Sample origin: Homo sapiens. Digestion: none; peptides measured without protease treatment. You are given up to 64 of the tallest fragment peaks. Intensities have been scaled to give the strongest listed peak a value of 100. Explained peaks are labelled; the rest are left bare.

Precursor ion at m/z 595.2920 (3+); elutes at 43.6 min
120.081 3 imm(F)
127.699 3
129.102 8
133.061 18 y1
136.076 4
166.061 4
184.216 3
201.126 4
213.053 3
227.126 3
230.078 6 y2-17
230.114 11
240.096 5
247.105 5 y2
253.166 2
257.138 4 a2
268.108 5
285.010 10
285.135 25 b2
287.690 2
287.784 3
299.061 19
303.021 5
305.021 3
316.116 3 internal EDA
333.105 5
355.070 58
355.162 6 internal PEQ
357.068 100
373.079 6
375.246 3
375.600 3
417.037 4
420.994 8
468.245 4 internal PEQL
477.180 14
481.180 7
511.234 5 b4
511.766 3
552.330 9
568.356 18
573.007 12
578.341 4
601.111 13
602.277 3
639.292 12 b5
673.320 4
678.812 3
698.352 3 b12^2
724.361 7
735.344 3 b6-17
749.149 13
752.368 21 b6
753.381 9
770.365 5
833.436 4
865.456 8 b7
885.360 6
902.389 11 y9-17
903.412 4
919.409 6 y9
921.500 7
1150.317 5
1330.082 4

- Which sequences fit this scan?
  FHPEQLITGKEDAANN
How sure: firm
Next best: -